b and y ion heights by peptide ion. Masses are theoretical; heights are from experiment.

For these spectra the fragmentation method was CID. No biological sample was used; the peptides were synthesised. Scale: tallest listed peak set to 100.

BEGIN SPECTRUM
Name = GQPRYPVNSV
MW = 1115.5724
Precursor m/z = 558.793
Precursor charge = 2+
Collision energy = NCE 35
mz        Height    assignment
186.0873  15        b2
205.1183  6         y2
319.1612  8         y3
399.7165  1         b7++
439.2412  8         b4
456.7379  13        b8++
466.2534  100       y8++
500.2540  56        b9++
515.2824  19        y5
602.3045  17        b5
678.3457  7         y6
798.4257  24        b7
912.4686  14        b8
931.4996  68        y8
END SPECTRUM

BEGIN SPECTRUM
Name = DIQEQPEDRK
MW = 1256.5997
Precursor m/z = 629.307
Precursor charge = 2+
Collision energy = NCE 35
mz        Height    assignment
229.1183  8         b2
303.2139  32        y2
357.1768  18        b3
386.7010  10        y6++
418.2408  15        y3
451.2223  2         y7++
486.2195  26        b4
515.2516  28        y8++
547.2834  4         y4
571.7936  66        y9++
614.2780  16        b5
644.3362  100       y5
772.3948  41        y6
840.3734  4         b7
901.4374  36        y7
955.4003  8         b8
1029.4960 10        y8
1111.5015 6         b9
END SPECTRUM

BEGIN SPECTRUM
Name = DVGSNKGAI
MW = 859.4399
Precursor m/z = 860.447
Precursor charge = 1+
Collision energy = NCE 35
mz        Height    assignment
272.1241  2         b3
359.1561  2         b4
388.2554  12        y4
473.1991  14        b5
502.2984  8         y5
589.3304  5         y6
601.2940  16        b6
646.3519  27        y7
658.3155  32        b7
729.3526  100       b8
745.4203  63        y8
END SPECTRUM

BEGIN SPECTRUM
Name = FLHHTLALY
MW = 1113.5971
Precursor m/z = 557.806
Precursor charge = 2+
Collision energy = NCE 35
mz        Height    assignment
182.0812  8         y1
295.1652  9         y2
366.2024  2         y3
398.2187  1         b3
410.7269  12        b7++
427.7296  2         y7++
467.2689  100       b8++
535.2776  4         b4
636.3253  1         b5
717.3930  1         y6
749.4093  6         b6
820.4464  20        b7
854.4519  3         y7
933.5305  16        b8
END SPECTRUM

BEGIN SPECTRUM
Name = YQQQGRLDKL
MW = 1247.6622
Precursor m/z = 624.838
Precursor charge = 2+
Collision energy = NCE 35
mz        Height    assignment
260.1969  28        y2
292.1292  46        b2
351.2189  4         y6++
375.2238  11        y3
381.1881  4         b6++
415.2481  4         y7++
420.1878  16        b3
437.7301  7         b7++
479.2774  21        y8++
488.3079  9         y4
495.2436  21        b8++
543.3067  37        y9++
548.2463  25        b4
559.2911  89        b9++
605.2678  12        b5
644.4090  9         y5
701.4304  37        y6
761.3689  30        b6
829.4890  40        y7
874.4530  33        b7
957.5476  81        y8
989.4799  100       b8
1117.5748 7         b9
END SPECTRUM

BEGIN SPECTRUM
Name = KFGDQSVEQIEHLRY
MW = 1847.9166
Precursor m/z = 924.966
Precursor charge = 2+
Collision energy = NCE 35
mz        Height    assignment
333.1921  2         b3
338.1823  13        y2
381.6927  1         b7++
448.2191  36        b4
451.2664  17        y3
544.2802  1         y8++
576.2776  3         b5
588.3253  64        y4
593.8144  3         y9++
631.3066  2         b11++
637.3304  2         y10++
663.3097  5         b6
699.8361  8         b12++
701.3597  9         y11++
717.3679  58        y5
756.3781  4         b13++
758.8732  3         y12++
762.3781  20        b7
787.3839  38        y13++
830.4519  24        y6
834.4286  80        b14++
860.9181  100       y14++
891.4207  20        b8
958.5105  38        y7
1019.4792 8         b9
1087.5531 54        y8
1132.5634 21        b10
1186.6215 22        y9
1261.6060 27        b11
1273.6536 30        y10
1398.6648 9         b12
1401.7122 53        y11
1511.7489 10        b13
1516.7390 4         y12
1573.7605 11        y13
1720.8290 4         y14
END SPECTRUM

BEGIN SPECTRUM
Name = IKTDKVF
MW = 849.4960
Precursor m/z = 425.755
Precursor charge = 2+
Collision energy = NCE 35
mz        Height    assignment
166.0863  18        y1
242.1863  29        b2
265.1547  5         y2
343.2340  14        b3
369.2133  27        y6++
393.2496  6         y3
458.2609  4         b4
508.2766  5         y4
586.3559  7         b5
609.3243  100       y5
685.4243  24        b6
737.4192  5         y6
END SPECTRUM

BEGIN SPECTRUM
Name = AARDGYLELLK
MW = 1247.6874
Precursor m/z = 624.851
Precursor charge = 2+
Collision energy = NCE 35
mz        Height    assignment
260.1969  18        y2
299.1826  6         b3
317.6508  5         b6++
373.2809  27        y3
374.1928  4         b7++
414.2096  21        b4
438.7141  10        b8++
471.2310  2         b5
495.2562  15        b9++
502.3235  8         y4
551.7982  2         b10++
553.8138  3         y9++
589.3324  2         y10++
615.4076  37        y5
634.2944  8         b6
747.3784  18        b7
778.4709  2         y6
835.4924  22        y7
876.4210  100       b8
950.5193  12        y8
989.5051  99        b9
1102.5891 92        b10
END SPECTRUM

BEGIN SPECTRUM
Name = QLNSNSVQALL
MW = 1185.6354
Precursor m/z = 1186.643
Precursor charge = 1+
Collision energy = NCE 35
mz        Height    assignment
444.2816  5         y4
557.2678  3         b5
630.3821  3         y6
644.2998  3         b6
743.3682  11        b7
744.4250  2         y7
831.4570  5         y8
871.4268  16        b8
942.4639  32        b9
945.5000  11        y9
1055.5480 100       b10
END SPECTRUM

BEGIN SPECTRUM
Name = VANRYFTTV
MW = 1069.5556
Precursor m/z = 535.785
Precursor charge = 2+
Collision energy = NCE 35
mz        Height    assignment
171.1128  4         b2
219.1339  44        y2
285.1557  2         b3
320.1816  26        y3
376.1979  2         b6++
393.7109  3         y6++
426.7218  24        b7++
441.2568  20        b4
450.7323  6         y7++
467.2500  13        y4
477.2456  76        b8++
486.2509  24        y8++
604.3202  19        b5
630.3134  9         y5
751.3886  70        b6
786.4145  3         y6
852.4363  100       b7
900.4574  22        y7
953.4839  13        b8
971.4945  5         y8
END SPECTRUM

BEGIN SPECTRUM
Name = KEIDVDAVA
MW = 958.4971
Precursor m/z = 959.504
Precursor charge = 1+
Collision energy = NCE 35
mz        Height    assignment
371.2289  2         b3
486.2558  6         b4
585.3243  12        b5
700.3512  21        b6
771.3883  20        b7
870.4567  100       b8
END SPECTRUM